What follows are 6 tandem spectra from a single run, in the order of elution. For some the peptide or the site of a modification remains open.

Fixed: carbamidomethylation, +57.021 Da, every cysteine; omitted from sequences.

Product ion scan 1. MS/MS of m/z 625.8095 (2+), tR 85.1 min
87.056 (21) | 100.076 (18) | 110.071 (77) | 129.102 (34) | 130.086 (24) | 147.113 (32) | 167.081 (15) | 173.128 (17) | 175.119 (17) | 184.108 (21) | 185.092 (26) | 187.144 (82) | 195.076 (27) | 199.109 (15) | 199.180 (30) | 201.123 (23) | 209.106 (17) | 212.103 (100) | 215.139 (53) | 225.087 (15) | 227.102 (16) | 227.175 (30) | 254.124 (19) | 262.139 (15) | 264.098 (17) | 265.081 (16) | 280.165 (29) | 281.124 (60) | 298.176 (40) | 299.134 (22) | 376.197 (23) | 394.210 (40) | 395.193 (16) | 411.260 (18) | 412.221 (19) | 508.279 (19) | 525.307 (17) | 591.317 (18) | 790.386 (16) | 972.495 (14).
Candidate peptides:
1. TIVM[Oxidation]NDCIIR - 90%
Modified residues: oxidation on M4
Chemical formula: C51H91N15O17S2
Calculated monoisotopic mass: 1249.6159 Da
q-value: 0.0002
Neutral mass: 1249.604 Da
Peak identities: 87.056 = immonium N | 175.119 = y1 | 187.144 = a2 | 215.139 = b2 | 790.386 = y6 | 972.495 = y8-CH4SO

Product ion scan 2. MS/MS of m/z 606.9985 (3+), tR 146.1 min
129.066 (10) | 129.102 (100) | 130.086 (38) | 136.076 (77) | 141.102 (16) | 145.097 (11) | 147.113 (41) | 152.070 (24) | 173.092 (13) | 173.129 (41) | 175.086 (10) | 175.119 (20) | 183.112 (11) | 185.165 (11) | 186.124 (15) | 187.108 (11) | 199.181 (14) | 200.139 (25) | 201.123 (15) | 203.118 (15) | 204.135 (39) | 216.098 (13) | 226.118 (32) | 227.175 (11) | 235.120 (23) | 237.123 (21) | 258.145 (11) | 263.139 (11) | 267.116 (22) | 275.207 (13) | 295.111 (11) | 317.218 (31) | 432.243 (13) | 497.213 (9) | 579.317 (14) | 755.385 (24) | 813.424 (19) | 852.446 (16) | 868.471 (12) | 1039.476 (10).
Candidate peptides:
1. LMRPQEIVDYIADKK - 90%
Modified residues: none
Chemical formula: C81H135N21O24S
Calculated monoisotopic mass: 1817.9710 Da
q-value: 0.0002
Source protein: Acyl carrier protein (NDUFAB1, B5G0K6)
Residues: 126-140
Neutral mass: 1817.974 Da
Peak identities: 129.102 = y1-H2O | 130.086 = y1-NH3 | 136.076 = immonium Y | 147.113 = y1 | 187.108 = y3-NH3++ | 201.123 = b3++ | 275.207 = y2 | 755.385 = b6 | 852.446 = y7 | 868.471 = b7

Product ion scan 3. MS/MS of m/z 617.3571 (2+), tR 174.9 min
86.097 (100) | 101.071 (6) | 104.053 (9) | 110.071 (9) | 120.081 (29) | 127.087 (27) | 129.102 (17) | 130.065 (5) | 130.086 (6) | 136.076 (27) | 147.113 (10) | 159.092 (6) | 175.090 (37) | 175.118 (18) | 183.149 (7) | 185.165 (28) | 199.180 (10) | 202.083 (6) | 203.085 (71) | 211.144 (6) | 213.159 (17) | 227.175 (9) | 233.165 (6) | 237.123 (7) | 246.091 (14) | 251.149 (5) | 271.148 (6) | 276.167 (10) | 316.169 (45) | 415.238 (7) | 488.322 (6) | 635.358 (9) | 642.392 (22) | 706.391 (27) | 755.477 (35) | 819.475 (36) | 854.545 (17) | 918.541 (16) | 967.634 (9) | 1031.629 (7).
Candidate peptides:
1. AMLVLAM[Oxidation]VLTR - 99%
Modified residues: oxidation on M7
Chemical formula: C54H100N14O14S2
Calculated monoisotopic mass: 1232.6985 Da
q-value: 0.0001
Source protein: BH3-interacting domain death agonist (BID, A0A674HIP1)
Residues: 136-146
Neutral mass: 1232.700 Da
Peak identities: 86.097 = immonium L/I | 104.053 = immonium M | 175.090 = a2 | 175.118 = y1 | 185.165 = LV-CO internal | 203.085 = b2 | 213.159 = LV internal | 276.167 = y2 | 316.169 = b3 | 415.238 = b4 | 488.322 = y4 | 635.358 = y5 | 642.392 = y6-CH4SO | 706.391 = y6 | 755.477 = y7-CH4SO | 819.475 = y7 | 854.545 = y8-CH4SO | 918.541 = y8 | 967.634 = y9-CH4SO | 1031.629 = y9

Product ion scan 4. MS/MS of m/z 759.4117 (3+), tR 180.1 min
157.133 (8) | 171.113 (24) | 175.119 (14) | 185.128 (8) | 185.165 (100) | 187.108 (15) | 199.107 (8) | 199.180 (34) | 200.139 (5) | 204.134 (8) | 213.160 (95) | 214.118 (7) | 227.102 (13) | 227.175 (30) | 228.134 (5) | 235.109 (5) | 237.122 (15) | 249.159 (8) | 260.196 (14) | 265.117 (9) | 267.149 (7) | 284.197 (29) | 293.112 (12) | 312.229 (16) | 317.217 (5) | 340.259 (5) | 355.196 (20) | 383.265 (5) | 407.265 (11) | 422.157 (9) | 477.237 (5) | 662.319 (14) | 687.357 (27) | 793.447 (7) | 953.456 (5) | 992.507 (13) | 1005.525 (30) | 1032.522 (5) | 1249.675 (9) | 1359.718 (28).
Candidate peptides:
1. VLVALYEEPEKPDSALDFLK - 90%
Modified residues: none
Chemical formula: C106H166N22O33
Calculated monoisotopic mass: 2275.1988 Da
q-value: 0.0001
Source protein: Ras-related GTP-binding protein (RRAGC, H0YT84)
Residues: 30-49
Neutral mass: 2275.213 Da
Peak identities: 157.133 = AL-CO internal | 171.113 = VA internal | 185.128 = AL internal | 185.165 = a2 | 199.107 = EP-CO internal | 204.134 = y3++ | 213.160 = b2 | 227.102 = EP internal | 260.196 = y2 | 265.117 = YE-CO internal | 284.197 = LVA internal | 293.112 = YE internal | 312.229 = b3 | 355.196 = PEK internal | 383.265 = b4 | 407.265 = y3 | 422.157 = YEE internal | 477.237 = ALYE internal | 793.447 = y7 | 1005.525 = y9 | 1032.522 = y18++ | 1359.718 = y12

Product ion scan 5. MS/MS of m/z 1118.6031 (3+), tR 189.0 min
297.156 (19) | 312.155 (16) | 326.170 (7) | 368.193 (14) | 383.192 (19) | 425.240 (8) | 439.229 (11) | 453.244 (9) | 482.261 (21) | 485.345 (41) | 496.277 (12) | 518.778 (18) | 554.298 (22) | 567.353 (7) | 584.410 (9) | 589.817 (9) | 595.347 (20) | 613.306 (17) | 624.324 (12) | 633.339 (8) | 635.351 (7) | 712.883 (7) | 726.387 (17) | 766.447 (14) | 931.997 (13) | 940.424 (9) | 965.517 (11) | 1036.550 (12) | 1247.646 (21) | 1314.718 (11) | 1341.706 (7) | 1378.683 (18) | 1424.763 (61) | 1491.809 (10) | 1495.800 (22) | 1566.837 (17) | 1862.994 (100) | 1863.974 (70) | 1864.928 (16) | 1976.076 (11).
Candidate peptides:
1. LGAAGSVPLMGLGTWKSPPGKVAAAVTAAIDAGYR - 60%
Neutral mass: 3352.787 Da
Peak identities: 439.229 = b6-H2O | 518.778 = y10++ | 554.298 = y11++ | 589.817 = y12++ | 635.351 = b8-H2O | 766.447 = b9 | 1036.550 = y10

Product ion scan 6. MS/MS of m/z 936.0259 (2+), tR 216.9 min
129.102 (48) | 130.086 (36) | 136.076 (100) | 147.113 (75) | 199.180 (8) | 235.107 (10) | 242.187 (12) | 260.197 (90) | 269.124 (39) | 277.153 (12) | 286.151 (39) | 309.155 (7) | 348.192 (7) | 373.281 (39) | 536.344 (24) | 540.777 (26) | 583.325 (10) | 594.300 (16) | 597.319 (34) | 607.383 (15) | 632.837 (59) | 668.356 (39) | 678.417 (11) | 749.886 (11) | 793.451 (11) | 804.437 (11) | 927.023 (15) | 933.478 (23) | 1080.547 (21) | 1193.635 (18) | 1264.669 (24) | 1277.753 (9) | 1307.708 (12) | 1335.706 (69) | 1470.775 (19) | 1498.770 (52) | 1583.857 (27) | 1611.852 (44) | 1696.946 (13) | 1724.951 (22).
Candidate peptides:
1. ERPPNPIEFLAAYLLK - 99%
Modified residues: none
Chemical formula: C89H139N21O23
Calculated monoisotopic mass: 1870.0353 Da
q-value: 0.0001
Source protein: Protein dpy-30 homolog (LOC100190436, H0ZDS8)
Residues: 75-90
Neutral mass: 1870.037 Da
Peak identities: 129.102 = y1-H2O | 130.086 = y1-NH3 | 136.076 = immonium Y | 147.113 = y1 | 235.107 = AY internal | 242.187 = y2-H2O | 260.197 = y2 | 269.124 = b2-NH3 | 277.153 = YL internal | 286.151 = b2 | 309.155 = PPN internal | 348.192 = AYL internal | 373.281 = y3 | 536.344 = y4 | 540.777 = b9++ | 594.300 = b5 | 597.319 = b10++ | 607.383 = y5 | 632.837 = b11++ | 668.356 = b12++ | 678.417 = y6 | 749.886 = b13++ | 793.451 = y14++ | 804.437 = b7 | 927.023 = precursor-H2O++ | 933.478 = b8 | 1080.547 = b9 | 1193.635 = b10 | 1264.669 = b11 | 1277.753 = y11 | 1307.708 = a12 | 1335.706 = b12 | 1470.775 = a13 | 1498.770 = b13 | 1583.857 = a14 | 1611.852 = b14 | 1696.946 = a15 | 1724.951 = b15

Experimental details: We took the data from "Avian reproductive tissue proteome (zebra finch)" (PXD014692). The sample originates from Taeniopygia guttata. Sample details: run type: fraction series; extract: RIPA buffer protein extract, SDS-PAGE in-gel tryptic digest. Enzymatic digestion was performed using trypsin. Fragmentation by HCD; spectra measured on Q Exactive.